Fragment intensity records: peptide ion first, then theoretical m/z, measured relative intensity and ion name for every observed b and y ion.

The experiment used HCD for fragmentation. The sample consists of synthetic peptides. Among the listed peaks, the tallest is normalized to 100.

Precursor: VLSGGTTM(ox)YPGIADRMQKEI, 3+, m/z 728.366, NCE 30
132.10	10	y1
213.16	62	b2
300.19	34	b3
357.21	10	b4
389.24	12	y3
414.23	8	b5
629.33	26	y11²⁺
710.87	14	y12²⁺
784.38	10	y13²⁺
804.44	7	y6
834.91	22	y14²⁺
913.94	8	y16²⁺
919.47	8	y7
942.45	21	y17²⁺
985.97	100	y18²⁺
990.50	18	y8
1042.51	11	y19²⁺
1160.61	9	y10
1257.66	64	y11
1420.73	15	y12

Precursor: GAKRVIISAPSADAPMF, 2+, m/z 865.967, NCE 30
166.09	15	y1
297.13	48	y2
394.18	100	y3
413.26	9	b4
413.27	9	b8²⁺
465.22	10	y4
497.31	5	b10²⁺
512.33	4	b5
540.83	5	b11²⁺
576.35	3	b12²⁺
625.41	12	b6
633.86	14	b13²⁺
669.38	9	b14²⁺
738.50	19	b7
825.53	11	b8
835.37	6	y8

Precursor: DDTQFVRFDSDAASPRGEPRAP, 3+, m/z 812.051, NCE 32
116.07	17	y1
187.11	3	y2
332.11	4	b3
343.21	4	y3
440.26	63	y4
554.80	100	y11²⁺
607.24	3	b5
626.33	6	y6
655.83	24	y13²⁺
713.34	5	y14²⁺
786.87	10	y15²⁺
997.95	54	b18²⁺
1124.50	11	b9
1124.52	11	b20²⁺
1326.56	27	b11

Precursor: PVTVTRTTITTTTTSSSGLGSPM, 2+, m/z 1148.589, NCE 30
150.06	2	y1
197.13	4	b2
247.11	100	y2
298.18	5	b3
334.14	11	y3
391.16	2	y4
561.27	3	y6
648.30	3	y7
654.39	5	b6
735.33	3	y8
755.44	2	b7
856.49	6	b8
969.57	23	b9
1070.62	9	b10
1171.67	9	b11
1272.72	8	b12
1373.76	9	b13
1474.81	5	b14
1561.84	4	b15
1648.88	2	b16
1735.91	3	b17
1792.93	2	b18

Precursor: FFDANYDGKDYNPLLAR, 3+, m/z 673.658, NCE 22
175.12	1	y1
246.16	2	y2
285.19	11	y5²⁺
295.14	25	b2
342.21	3	y6²⁺
359.24	4	y3
410.17	15	b3
423.75	1	y7²⁺
472.32	2	y4
481.21	5	b4
545.31	1	y9²⁺
569.38	28	y5
573.82	8	y10²⁺
587.25	2	b10²⁺
595.25	3	b5
631.33	13	y11²⁺
668.78	2	b11²⁺
683.42	5	y6
712.86	16	y12²⁺
725.80	6	b12²⁺
758.31	2	b6
769.88	22	y13²⁺
774.33	1	b13²⁺
805.40	20	y14²⁺
830.87	1	b14²⁺
846.48	1	y7
862.92	100	y15²⁺
873.34	1	b7
936.45	14	y16²⁺
961.51	3	y8
1058.46	1	b9
1089.61	1	y9
1146.63	1	y10
1173.48	1	b10
1261.65	1	y11
1336.55	1	b11
1450.59	1	b12

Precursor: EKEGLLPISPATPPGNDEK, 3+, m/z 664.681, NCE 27
147.11	7	y1
258.14	7	b2
276.16	7	y2
330.15	2	y6²⁺
378.68	43	y7²⁺
384.22	6	b7²⁺
387.19	2	b3
429.20	8	y8²⁺
440.76	1	b8²⁺
484.28	3	b9²⁺
513.25	27	y10²⁺
556.76	10	y11²⁺
562.25	2	y5
568.32	3	b11²⁺
613.31	1	y12²⁺
618.85	2	b12²⁺
659.30	29	y6
661.83	6	y13²⁺
670.38	17	b6
718.38	2	y14²⁺
756.35	100	y7
767.43	4	b7
857.40	21	y8
880.51	11	b8
928.44	9	y9
967.55	20	b9
1025.49	24	y10
1112.52	8	y11
1135.64	5	b11
1225.61	2	y12
1236.68	7	b12

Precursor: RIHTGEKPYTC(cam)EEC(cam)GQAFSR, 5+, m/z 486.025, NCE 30
175.12	11	y1
204.13	9	b3²⁺
205.11	4	y3²⁺
240.63	3	y4²⁺
254.65	3	b4²⁺
262.15	28	y2
270.19	2	b2
347.69	2	b6²⁺
395.21	6	b10³⁺
407.25	9	b3
409.22	69	y3
411.73	6	b7²⁺
448.56	14	b11³⁺
477.71	4	y8²⁺
480.26	100	y4
491.57	27	b12³⁺
508.30	2	b4
534.58	24	b13³⁺
541.79	6	b9²⁺
592.31	15	b10²⁺
608.32	14	y5
665.34	12	y6
694.36	5	b6
736.85	29	b12²⁺
801.37	34	b13²⁺
822.46	3	b7
825.37	3	y7
881.39	3	b14²⁺
909.90	3	b15²⁺

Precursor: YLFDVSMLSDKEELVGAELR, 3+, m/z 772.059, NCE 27
175.12	2	y1
277.15	34	b2
288.20	5	y2
322.69	2	y6²⁺
417.25	3	y3
424.22	2	b3
488.28	4	y4
539.25	6	b4
545.30	30	y5
572.32	2	y10²⁺
629.84	1	y11²⁺
638.32	4	b5
644.37	15	y6
673.35	7	y12²⁺
714.84	2	b12²⁺
725.35	2	b6
729.89	8	y13²⁺
757.46	6	y7
779.36	5	b13²⁺
795.41	7	y14²⁺
835.90	2	b14²⁺
838.93	33	y15²⁺
885.44	1	b15²⁺
886.50	4	y8
888.46	13	y16²⁺
945.98	26	y17²⁺
969.48	2	b8
1015.54	4	y9
1019.51	100	y18²⁺
1076.05	7	y19²⁺
1143.64	2	y10
1258.66	1	y11
1345.70	3	y12
1458.78	1	y13
1557.71	2	b13
1670.80	1	b14

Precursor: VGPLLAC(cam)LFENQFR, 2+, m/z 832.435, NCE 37
157.10	2	b2
175.12	16	y1
254.15	33	b3
322.19	3	y2
367.23	10	b4
450.25	6	y3
480.32	4	b5
551.36	2	b6
564.29	28	y4
693.33	15	y5
711.39	1	b7
754.39	1	y12²⁺
840.40	34	y6
953.48	24	y7
1113.51	57	y8
1184.55	100	y9
1297.64	45	y10
1410.72	8	y11
1507.77	1	y12
1564.79	1	y13

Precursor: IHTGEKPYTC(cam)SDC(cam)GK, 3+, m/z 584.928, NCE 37
147.11	10	y1
204.13	20	y2
251.15	100	b2
352.20	7	b3
363.63	2	y6²⁺
364.16	52	y3
479.19	12	y4
538.26	5	b5
544.21	16	y9²⁺
566.22	28	y5
608.26	8	y10²⁺
666.36	3	b6
701.29	5	y12²⁺
726.25	37	y6
751.82	22	y13²⁺
827.30	51	y7
990.37	24	y8
1087.42	85	y9
1215.51	3	y10

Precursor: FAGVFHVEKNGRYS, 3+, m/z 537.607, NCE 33
106.05	16	y1
219.11	21	b2
276.13	8	b3
482.24	7	y4
545.28	35	y9²⁺
596.28	11	y5
618.81	29	y10²⁺
668.34	7	y11²⁺
696.85	100	y12²⁺
724.37	15	y6
732.37	62	y13²⁺
758.40	3	b7
853.42	25	y7
952.48	25	y8
1089.54	9	y9